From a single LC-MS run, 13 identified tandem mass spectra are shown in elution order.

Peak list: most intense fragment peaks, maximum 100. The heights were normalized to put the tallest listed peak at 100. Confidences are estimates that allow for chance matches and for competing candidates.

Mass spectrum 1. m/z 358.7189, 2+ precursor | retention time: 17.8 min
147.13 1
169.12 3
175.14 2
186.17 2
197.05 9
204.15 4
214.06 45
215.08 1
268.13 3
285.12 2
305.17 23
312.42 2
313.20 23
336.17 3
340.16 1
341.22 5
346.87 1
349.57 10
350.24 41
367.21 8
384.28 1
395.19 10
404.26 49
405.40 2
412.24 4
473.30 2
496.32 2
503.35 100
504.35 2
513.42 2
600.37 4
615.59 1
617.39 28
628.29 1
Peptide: VNVVTGK (confident)
Calculated mass: 715.4228 Da
Bonds covered: 6 of 6
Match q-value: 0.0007
Residues the ladder does not order: none
Fragment ions: 147.13 = y(1), 204.15 = y(2), 305.17 = y(3), 404.26 = y(4), 503.35 = y(5), 617.39 = y(6), 214.06 = b(2), 313.20 = b(3), 412.24 = b(4), 600.37 = y(6)-NH3, 197.05 = b(2)-NH3, 395.19 = b(4)-NH3, 349.57 = precursor-H2O++, 405.40 = y(4) 13C, 504.35 = y(5) 13C

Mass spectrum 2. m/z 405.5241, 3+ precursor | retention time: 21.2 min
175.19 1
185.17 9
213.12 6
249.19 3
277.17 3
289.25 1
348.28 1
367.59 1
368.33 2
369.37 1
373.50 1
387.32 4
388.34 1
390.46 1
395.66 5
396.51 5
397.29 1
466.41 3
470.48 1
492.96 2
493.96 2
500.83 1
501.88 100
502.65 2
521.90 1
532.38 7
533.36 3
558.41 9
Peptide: VIADMSGDNHR (probable)
Calculated mass: 1213.5510 Da
Bonds covered: 3 of 10
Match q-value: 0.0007
Source protein: GTPase Obg (obg, A0A1M5ZGL2)
Residues the ladder does not order: D4-R11
Fragment ions: 466.41 = y(8)++, 501.88 = y(9)++, 558.41 = y(10)++, 213.12 = b(2), 185.17 = a(2)

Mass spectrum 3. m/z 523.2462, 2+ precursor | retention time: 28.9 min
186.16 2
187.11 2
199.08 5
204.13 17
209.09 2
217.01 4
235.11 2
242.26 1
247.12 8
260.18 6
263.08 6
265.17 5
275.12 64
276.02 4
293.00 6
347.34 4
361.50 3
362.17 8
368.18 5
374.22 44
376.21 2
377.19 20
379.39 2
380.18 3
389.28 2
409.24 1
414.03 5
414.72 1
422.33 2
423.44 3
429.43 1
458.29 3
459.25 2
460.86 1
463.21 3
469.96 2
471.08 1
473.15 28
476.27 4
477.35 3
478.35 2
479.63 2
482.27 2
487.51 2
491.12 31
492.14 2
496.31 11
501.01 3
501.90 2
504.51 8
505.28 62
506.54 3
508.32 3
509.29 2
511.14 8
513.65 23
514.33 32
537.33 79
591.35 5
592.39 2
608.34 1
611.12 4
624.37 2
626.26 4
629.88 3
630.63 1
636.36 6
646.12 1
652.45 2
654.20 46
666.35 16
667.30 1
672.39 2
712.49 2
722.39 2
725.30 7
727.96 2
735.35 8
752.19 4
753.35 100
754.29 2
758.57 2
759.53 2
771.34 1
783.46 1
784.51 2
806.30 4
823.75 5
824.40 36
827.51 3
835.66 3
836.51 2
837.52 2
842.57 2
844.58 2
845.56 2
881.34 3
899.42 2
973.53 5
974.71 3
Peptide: EYSEYVAGK (confident)
Calculated mass: 1044.4764 Da
Bonds covered: 6 of 8
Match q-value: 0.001
Source protein: Transcriptional attenuator, LytR family (SAMN02745229_04043, A0A1M6G871)
Residues the ladder does not order: E1-Y2, G8-K9
Fragment ions: 204.13 = y(2), 275.12 = y(3), 374.22 = y(4), 537.33 = y(5), 666.35 = y(6), 753.35 = y(7), 377.19 = y(7)++, 293.00 = b(2), 380.18 = b(3), 187.11 = y(2)-NH3, 735.35 = y(7)-H2O, 362.17 = b(3)-H2O, 491.12 = b(4)-H2O, 654.20 = b(5)-H2O, 824.40 = b(7)-H2O, 881.34 = b(8)-H2O, 265.17 = a(2), 514.33 = precursor-H2O++, 492.14 = b(4)-H2O 13C, 667.30 = y(6) 13C, 754.29 = y(7) 13C

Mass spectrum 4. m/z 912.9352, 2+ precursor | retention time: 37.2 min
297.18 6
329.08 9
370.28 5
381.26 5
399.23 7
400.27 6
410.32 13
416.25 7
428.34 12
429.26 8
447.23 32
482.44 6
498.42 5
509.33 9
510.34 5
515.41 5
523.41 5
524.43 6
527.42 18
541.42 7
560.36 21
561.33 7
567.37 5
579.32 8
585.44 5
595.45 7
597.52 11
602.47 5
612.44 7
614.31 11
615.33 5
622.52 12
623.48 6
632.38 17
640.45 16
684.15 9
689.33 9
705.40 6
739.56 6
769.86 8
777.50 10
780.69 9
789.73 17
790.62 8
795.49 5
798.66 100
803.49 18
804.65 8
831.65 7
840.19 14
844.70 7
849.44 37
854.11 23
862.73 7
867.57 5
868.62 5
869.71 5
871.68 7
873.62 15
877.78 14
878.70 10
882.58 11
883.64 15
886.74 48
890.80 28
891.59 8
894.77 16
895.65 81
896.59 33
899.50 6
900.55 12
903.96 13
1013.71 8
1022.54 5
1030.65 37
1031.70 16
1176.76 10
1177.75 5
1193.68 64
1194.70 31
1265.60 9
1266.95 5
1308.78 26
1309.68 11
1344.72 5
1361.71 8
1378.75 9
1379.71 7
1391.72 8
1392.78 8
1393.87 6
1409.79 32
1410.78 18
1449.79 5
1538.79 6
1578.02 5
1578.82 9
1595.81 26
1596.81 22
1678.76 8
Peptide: TQGETDYLNNEIGKDK (confident)
Calculated mass: 1823.8537 Da
Bonds covered: 11 of 15
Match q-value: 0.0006
Source protein: Xylulose kinase (xylB, A0A1M5ZXK1)
Residues the ladder does not order: T1-Q2, L8-N9, G13-D15
Fragment ions: 447.23 = y(4), 560.36 = y(5), 689.33 = y(6), 803.49 = y(7), 1030.65 = y(9), 1193.68 = y(10), 597.52 = y(10)++, 1308.78 = y(11), 1409.79 = y(12), 705.40 = y(12)++, 1538.79 = y(13), 769.86 = y(13)++, 1595.81 = y(14), 798.66 = y(14)++, 416.25 = b(4), 632.38 = b(6), 795.49 = b(7), 1022.54 = b(9), 1265.60 = b(11), 1378.75 = b(12), 1678.76 = b(15), 840.19 = b(15)++, 899.50 = y(8)-H2O, 900.55 = y(8)-NH3, 1391.72 = y(12)-H2O, 1392.78 = y(12)-NH3, 1578.82 = y(14)-NH3, 399.23 = b(4)-NH3, 614.31 = b(6)-H2O, 777.50 = b(7)-H2O, 1361.71 = b(12)-NH3, 903.96 = precursor-H2O++, 561.33 = y(5) 13C, 804.65 = y(7) 13C, 1031.70 = y(9) 13C, 1194.70 = y(10) 13C, 1309.68 = y(11) 13C, 1379.71 = b(12) 13C, 1393.87 = y(12)-NH3 13C, 1410.78 = y(12) 13C, 1596.81 = y(14) 13C

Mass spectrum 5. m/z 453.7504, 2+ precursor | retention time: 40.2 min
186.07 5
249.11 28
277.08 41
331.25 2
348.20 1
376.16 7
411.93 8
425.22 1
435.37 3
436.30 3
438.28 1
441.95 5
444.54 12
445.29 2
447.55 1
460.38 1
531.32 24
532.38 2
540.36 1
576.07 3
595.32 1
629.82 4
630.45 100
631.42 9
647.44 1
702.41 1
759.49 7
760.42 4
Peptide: FEVAEAIK (confident)
Calculated mass: 905.4858 Da
Bonds covered: 5 of 7
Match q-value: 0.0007
Source protein: Alanine--tRNA ligase (alaS, A0A1M5ZIY5)
Residues the ladder does not order: A4-E5, A6-I7
Fragment ions: 331.25 = y(3), 531.32 = y(5), 630.45 = y(6), 759.49 = y(7), 277.08 = b(2), 376.16 = b(3), 760.42 = b(7), 249.11 = a(2), 348.20 = a(3), 444.54 = precursor-H2O++, 532.38 = y(5) 13C, 631.42 = y(6) 13C

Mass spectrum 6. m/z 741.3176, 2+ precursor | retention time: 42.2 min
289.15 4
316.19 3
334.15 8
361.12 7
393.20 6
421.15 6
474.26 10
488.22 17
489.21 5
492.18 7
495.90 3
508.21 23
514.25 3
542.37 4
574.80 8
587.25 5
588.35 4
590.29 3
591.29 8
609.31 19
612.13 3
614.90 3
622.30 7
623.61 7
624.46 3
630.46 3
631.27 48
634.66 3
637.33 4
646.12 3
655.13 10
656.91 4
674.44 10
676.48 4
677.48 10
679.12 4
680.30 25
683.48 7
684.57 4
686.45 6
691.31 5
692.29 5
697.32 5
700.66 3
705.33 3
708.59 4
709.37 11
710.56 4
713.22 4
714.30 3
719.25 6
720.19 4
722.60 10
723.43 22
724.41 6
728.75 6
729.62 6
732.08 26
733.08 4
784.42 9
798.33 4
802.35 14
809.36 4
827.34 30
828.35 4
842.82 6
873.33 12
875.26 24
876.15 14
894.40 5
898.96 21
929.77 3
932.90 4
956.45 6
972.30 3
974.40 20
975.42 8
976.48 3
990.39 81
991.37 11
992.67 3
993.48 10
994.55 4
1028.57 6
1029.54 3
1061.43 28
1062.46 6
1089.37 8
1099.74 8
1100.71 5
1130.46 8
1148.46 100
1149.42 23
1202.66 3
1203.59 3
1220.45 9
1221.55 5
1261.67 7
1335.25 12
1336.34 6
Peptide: GYISAYM(+15.99)ATDMDK (confident)
Calculated mass: 1480.6214 Da
Bonds covered: 10 of 12
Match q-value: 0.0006
Source protein: Chaperonin GroEL (groEL, A0A1M5YVS5)
Residues the ladder does not order: G1-Y2, D12-K13
Fragment ions: 508.21 = y(4), 609.31 = y(5), 680.30 = y(6), 827.34 = y(7), 990.39 = y(8), 1061.43 = y(9), 1148.46 = y(10), 574.80 = y(10)++, 631.27 = y(11)++, 334.15 = b(3), 421.15 = b(4), 492.18 = b(5), 802.35 = b(7), 873.33 = b(8), 974.40 = b(9), 1089.37 = b(10), 1220.45 = b(11), 591.29 = y(5)-H2O, 809.36 = y(7)-H2O, 972.30 = y(8)-H2O, 1130.46 = y(10)-H2O, 316.19 = b(3)-H2O, 474.26 = b(5)-H2O, 637.33 = b(6)-H2O, 784.42 = b(7)-H2O, 956.45 = b(9)-H2O, 828.35 = y(7) 13C, 975.42 = b(9) 13C, 991.37 = y(8) 13C, 1062.46 = y(9) 13C, 1149.42 = y(10) 13C, 1221.55 = b(11) 13C

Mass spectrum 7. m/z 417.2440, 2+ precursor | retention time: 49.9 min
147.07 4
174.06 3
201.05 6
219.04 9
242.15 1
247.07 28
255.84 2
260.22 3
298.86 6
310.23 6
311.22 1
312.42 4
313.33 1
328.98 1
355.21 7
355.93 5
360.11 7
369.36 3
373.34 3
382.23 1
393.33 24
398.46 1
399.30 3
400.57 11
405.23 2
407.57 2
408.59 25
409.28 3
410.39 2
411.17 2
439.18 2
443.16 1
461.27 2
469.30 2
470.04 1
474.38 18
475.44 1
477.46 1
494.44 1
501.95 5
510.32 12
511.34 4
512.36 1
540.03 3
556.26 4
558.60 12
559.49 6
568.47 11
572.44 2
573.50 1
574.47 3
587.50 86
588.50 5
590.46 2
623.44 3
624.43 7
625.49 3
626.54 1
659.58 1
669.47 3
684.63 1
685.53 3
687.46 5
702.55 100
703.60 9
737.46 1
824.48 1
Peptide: MDITLLK (confident)
Calculated mass: 832.4728 Da
Bonds covered: 6 of 6
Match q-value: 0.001
Source protein: Aspartate 1-decarboxylase (panD, A0A1M7I394)
Residues the ladder does not order: none
Fragment ions: 147.07 = y(1), 260.22 = y(2), 373.34 = y(3), 474.38 = y(4), 587.50 = y(5), 702.55 = y(6), 247.07 = b(2), 461.27 = b(4), 574.47 = b(5), 687.46 = b(6), 685.53 = y(6)-NH3, 556.26 = b(5)-H2O, 669.47 = b(6)-H2O, 219.04 = a(2), 408.59 = precursor-H2O++, 475.44 = y(4) 13C, 588.50 = y(5) 13C, 703.60 = y(6) 13C

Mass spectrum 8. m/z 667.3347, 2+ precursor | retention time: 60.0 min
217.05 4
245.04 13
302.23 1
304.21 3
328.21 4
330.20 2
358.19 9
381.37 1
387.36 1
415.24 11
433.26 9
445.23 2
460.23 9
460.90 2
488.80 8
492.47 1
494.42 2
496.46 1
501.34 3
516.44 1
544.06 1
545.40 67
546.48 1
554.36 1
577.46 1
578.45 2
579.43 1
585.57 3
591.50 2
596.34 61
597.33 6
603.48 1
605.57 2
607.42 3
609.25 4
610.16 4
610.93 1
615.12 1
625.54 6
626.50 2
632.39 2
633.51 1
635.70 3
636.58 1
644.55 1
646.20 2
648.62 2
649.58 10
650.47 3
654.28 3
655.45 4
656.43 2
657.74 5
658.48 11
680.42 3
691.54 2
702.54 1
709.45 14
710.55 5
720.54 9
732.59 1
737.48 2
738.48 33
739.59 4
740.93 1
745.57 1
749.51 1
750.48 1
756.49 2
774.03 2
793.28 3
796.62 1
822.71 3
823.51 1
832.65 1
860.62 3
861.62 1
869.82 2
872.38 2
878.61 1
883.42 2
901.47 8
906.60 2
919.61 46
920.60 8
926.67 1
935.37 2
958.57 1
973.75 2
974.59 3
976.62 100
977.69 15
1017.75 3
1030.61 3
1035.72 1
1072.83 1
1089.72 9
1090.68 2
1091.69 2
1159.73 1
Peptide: DEIGPLIYEER (confident)
Calculated mass: 1332.6561 Da
Bonds covered: 7 of 10
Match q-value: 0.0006
Source protein: SseB protein N-terminal domain-containing protein (SAMN02745229_03530, A0A1M6DHJ7)
Residues the ladder does not order: D1-E2, P5-L6, E10-R11
Fragment ions: 304.21 = y(2), 433.26 = y(3), 596.34 = y(4), 709.45 = y(5), 919.61 = y(7), 460.23 = y(7)++, 976.62 = y(8), 488.80 = y(8)++, 1089.72 = y(9), 545.40 = y(9)++, 245.04 = b(2), 358.19 = b(3), 415.24 = b(4), 738.48 = b(7), 1030.61 = b(9), 494.42 = b(5)-H2O, 607.42 = b(6)-H2O, 720.54 = b(7)-H2O, 330.20 = a(3), 658.48 = precursor-H2O++, 597.33 = y(4) 13C, 739.59 = b(7) 13C, 920.60 = y(7) 13C, 977.69 = y(8) 13C, 1090.68 = y(9) 13C

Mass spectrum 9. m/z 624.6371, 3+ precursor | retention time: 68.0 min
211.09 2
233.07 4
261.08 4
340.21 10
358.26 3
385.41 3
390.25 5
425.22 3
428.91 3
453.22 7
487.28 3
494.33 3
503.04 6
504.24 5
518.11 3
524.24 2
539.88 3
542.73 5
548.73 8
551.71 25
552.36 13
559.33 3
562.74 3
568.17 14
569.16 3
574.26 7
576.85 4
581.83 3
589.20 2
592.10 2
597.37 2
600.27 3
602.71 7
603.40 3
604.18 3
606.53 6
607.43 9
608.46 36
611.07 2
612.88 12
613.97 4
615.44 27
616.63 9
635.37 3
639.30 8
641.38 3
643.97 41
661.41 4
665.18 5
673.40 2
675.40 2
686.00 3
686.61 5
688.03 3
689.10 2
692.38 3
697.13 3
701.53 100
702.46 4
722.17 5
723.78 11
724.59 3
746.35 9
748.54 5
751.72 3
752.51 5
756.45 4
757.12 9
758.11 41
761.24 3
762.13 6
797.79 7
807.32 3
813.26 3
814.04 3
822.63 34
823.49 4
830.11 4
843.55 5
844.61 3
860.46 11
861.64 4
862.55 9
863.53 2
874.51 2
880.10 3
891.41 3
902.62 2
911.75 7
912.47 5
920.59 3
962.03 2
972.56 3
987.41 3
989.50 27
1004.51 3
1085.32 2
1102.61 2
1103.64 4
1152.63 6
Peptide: EVELDALDMSHVASDLK (confident)
Calculated mass: 1870.8982 Da
Bonds covered: 8 of 16
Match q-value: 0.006
Source protein: Putative negative regulator of RcsB-dependent stress response (SAMN02745229_03738, A0A1M6EJB8)
Residues the ladder does not order: E1-V2, M9-S10, H11-K17
Fragment ions: 987.41 = y(9), 1102.61 = y(10), 551.71 = y(10)++, 608.46 = y(11)++, 643.97 = y(12)++, 701.53 = y(13)++, 758.11 = y(14)++, 822.63 = y(15)++, 1103.64 = b(10), 615.44 = y(6)-NH3, 340.21 = b(3)-H2O, 568.17 = b(5)-H2O, 569.16 = b(5)-H2O 13C, 616.63 = y(6)-NH3 13C

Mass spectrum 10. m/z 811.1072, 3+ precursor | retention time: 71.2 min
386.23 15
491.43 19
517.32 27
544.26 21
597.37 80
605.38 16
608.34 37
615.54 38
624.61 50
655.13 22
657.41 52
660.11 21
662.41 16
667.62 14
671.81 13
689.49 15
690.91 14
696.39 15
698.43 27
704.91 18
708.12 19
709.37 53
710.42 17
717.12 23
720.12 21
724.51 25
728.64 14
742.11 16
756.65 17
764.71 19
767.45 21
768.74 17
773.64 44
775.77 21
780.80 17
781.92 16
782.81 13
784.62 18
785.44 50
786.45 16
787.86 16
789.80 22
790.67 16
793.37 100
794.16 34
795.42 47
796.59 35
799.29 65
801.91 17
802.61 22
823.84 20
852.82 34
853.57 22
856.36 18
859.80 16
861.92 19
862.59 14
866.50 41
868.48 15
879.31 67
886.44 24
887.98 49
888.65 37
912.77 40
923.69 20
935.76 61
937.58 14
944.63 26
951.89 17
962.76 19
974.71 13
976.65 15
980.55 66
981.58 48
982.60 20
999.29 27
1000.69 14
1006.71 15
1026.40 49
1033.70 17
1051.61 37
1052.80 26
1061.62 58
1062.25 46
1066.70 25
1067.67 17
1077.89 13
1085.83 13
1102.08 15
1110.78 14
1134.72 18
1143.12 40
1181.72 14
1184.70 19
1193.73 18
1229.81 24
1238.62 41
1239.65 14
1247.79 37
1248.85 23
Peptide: LEETAIGATINAPVAGTITNLAYK (confident)
Calculated mass: 2430.3006 Da
Bonds covered: 16 of 23
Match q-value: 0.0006
Source protein: Multidrug efflux pump subunit AcrA (Membrane-fusion protein) (SAMN02745229_00488, A0A1M5T5S8)
Residues the ladder does not order: L1-A5, P13-V14, T17-I18, N20-L21
Fragment ions: 608.34 = y(5), 709.37 = y(6), 923.69 = y(8), 980.55 = y(9), 1051.61 = y(10), 1247.79 = y(12), 624.61 = y(12)++, 660.11 = y(13)++, 717.12 = y(14)++, 773.64 = y(15)++, 859.80 = y(17)++, 887.98 = y(18)++, 944.63 = y(19)++, 544.26 = b(5), 657.41 = b(6), 785.44 = b(8), 886.44 = b(9), 1184.70 = b(12), 690.91 = b(14)++, 861.92 = b(18)++, 912.77 = b(19)++, 1026.40 = b(21)++, 1061.62 = b(22)++, 1143.12 = b(23)++, 696.39 = b(7)-H2O, 767.45 = b(8)-H2O, 868.48 = b(9)-H2O, 710.42 = y(6) 13C, 786.45 = b(8) 13C, 981.58 = y(9) 13C, 1052.80 = y(10) 13C, 1248.85 = y(12) 13C

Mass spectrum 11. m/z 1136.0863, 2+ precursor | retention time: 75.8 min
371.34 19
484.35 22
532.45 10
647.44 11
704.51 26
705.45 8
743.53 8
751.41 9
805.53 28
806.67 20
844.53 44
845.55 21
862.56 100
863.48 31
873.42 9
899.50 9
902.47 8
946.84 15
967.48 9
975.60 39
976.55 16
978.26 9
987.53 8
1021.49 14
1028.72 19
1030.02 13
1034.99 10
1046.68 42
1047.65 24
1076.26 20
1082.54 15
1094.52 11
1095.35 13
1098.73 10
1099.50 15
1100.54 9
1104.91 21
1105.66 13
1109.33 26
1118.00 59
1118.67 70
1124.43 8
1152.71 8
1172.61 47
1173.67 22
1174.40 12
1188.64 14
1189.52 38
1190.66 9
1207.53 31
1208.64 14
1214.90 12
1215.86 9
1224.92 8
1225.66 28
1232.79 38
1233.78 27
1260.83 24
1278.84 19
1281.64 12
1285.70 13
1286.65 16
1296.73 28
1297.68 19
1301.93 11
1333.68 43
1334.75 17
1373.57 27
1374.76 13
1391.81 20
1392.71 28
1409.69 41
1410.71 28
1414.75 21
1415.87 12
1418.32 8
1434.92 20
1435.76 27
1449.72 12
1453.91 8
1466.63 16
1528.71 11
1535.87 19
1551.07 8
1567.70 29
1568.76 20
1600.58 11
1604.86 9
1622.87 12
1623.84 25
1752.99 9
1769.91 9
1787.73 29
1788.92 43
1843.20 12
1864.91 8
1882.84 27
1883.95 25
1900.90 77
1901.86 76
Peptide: FLTSAESTTTWAIGTGYLPVR (confident)
Calculated mass: 2270.1583 Da
Bonds covered: 13 of 20
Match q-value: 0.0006
Source protein: Multiple sugar transport system substrate-binding protein (SAMN02745229_01938, A0A1M5Z3V3)
Residues the ladder does not order: F1-E6, P19-R21
Fragment ions: 371.34 = y(3), 484.35 = y(4), 647.44 = y(5), 704.51 = y(6), 805.53 = y(7), 862.56 = y(8), 975.60 = y(9), 1046.68 = y(10), 1232.79 = y(11), 1333.68 = y(12), 1434.92 = y(13), 1535.87 = y(14), 1622.87 = y(15), 1225.66 = b(11), 1296.73 = b(12), 1409.69 = b(13), 1466.63 = b(14), 1567.70 = b(15), 1787.73 = b(17), 1900.90 = b(18), 844.53 = y(8)-H2O, 1604.86 = y(15)-H2O, 1021.49 = b(10)-H2O, 1207.53 = b(11)-H2O, 1391.81 = b(13)-H2O, 1769.91 = b(17)-H2O, 1882.84 = b(18)-H2O, 705.45 = y(6) 13C, 845.55 = y(8)-H2O 13C, 863.48 = y(8) 13C, 976.55 = y(9) 13C, 1047.65 = y(10) 13C, 1208.64 = b(11)-H2O 13C, 1233.78 = y(11) 13C, 1297.68 = b(12) 13C, 1334.75 = y(12) 13C, 1410.71 = b(13) 13C, 1568.76 = b(15) 13C, 1883.95 = b(18)-H2O 13C, 1901.86 = b(18) 13C

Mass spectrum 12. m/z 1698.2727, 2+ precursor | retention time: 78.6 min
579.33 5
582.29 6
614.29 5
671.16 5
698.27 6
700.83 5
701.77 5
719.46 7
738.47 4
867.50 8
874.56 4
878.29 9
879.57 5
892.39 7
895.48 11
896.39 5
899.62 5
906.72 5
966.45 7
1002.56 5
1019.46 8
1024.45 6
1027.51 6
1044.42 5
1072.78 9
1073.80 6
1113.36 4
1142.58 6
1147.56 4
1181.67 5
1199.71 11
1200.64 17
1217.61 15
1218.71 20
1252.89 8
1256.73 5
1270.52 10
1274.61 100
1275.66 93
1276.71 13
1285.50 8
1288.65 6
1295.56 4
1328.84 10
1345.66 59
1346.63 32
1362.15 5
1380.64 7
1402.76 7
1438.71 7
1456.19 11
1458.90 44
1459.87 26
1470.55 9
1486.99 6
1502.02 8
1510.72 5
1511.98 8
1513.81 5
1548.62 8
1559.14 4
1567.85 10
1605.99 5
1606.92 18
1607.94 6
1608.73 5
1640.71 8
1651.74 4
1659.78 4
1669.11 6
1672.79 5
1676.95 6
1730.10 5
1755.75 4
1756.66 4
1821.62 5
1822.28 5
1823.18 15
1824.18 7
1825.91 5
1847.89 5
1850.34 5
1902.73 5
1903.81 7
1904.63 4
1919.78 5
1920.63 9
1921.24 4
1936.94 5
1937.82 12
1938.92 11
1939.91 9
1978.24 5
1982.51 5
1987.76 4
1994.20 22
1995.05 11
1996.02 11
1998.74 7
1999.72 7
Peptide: DFIQNNYTQYDGDESFLAGPTQATDTLWGK (probable)
Calculated mass: 3394.5266 Da
Bonds covered: 11 of 29
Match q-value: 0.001
Source protein: Formate acetyltransferase (SAMN02745229_02783, A0A1M5ZWD1)
Residues the ladder does not order: F2-Y7, T8-D11, D13-S15, P20-T21, Q22-T24, D25-K30
Fragment ions: 719.46 = y(6), 1019.46 = y(9), 1217.61 = y(11), 1274.61 = y(12), 1345.66 = y(13), 1458.90 = y(14), 1605.99 = y(15), 1936.94 = y(18), 1994.20 = y(19), 1640.71 = y(29)++, 895.48 = b(7), 1402.76 = b(11), 1937.82 = b(16), 874.56 = y(8)-NH3, 1002.56 = y(9)-NH3, 1199.71 = y(11)-H2O, 1256.73 = y(12)-H2O, 1328.84 = y(13)-NH3, 1502.02 = y(27)-H2O++, 878.29 = b(7)-NH3, 1270.52 = b(10)-NH3, 1919.78 = b(16)-H2O, 867.50 = a(7), 1200.64 = y(11)-NH3 or y(22)++, 896.39 = b(7) 13C, 1275.66 = y(12) 13C, 1346.63 = y(13) 13C, 1459.87 = y(14) 13C, 1938.92 = b(16) 13C, 1995.05 = y(19) 13C

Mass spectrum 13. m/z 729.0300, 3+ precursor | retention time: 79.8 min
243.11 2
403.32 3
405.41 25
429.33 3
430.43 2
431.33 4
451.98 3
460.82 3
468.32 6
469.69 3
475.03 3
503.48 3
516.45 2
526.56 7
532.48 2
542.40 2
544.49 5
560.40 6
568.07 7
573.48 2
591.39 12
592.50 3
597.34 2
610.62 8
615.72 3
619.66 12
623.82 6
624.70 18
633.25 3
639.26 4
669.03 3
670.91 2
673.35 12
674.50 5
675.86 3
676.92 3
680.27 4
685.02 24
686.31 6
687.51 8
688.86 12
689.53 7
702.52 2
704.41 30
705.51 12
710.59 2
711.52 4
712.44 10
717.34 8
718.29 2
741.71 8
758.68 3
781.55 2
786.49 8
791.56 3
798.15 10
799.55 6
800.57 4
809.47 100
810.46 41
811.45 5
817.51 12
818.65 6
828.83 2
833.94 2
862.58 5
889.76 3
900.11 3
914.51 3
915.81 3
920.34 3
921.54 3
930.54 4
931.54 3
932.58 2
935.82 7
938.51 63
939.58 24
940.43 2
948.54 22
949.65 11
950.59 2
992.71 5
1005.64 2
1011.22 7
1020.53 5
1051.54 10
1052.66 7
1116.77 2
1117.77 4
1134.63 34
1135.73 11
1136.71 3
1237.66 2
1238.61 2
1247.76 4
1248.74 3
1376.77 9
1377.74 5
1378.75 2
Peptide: TTLFQILMGEIEPDEGTYK (confident)
Calculated mass: 2184.0660 Da
Bonds covered: 11 of 18
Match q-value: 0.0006
Source protein: ATPase components of ABC transporters with duplicated ATPase domains (SAMN02745229_00952, A0A1M5W8L7)
Residues the ladder does not order: T1-Q5, G16-K19
Fragment ions: 468.32 = y(4), 597.34 = y(5), 712.44 = y(6), 809.47 = y(7), 405.41 = y(7)++, 1051.54 = y(9), 1237.66 = y(11), 619.66 = y(11)++, 685.02 = y(12)++, 741.71 = y(13)++, 798.15 = y(14)++, 591.39 = b(5), 704.41 = b(6), 817.51 = b(7), 948.54 = b(8), 1005.64 = b(9), 1134.63 = b(10), 1247.76 = b(11), 624.70 = b(11)++, 1376.77 = b(12), 688.86 = b(12)++, 799.55 = b(7)-H2O, 930.54 = b(8)-H2O, 938.51 = y(8) or b(17)++, 592.50 = b(5) 13C, 705.51 = b(6) 13C, 810.46 = y(7) 13C, 818.65 = b(7) 13C, 949.65 = b(8) 13C, 1052.66 = y(9) 13C, 1135.73 = b(10) 13C, 1238.61 = y(11) 13C, 1248.74 = b(11) 13C, 1377.74 = b(12) 13C

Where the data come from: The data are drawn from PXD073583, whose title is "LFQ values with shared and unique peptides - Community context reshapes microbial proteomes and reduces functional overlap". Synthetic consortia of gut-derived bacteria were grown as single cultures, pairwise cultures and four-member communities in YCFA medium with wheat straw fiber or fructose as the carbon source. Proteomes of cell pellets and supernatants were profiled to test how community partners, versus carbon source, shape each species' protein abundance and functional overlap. Conditions of this sample: medium: YCFA medium. Proteins were proteolysed with trypsin. Fragmentation was done with CID. Fragment tolerance: 0.5 m/z.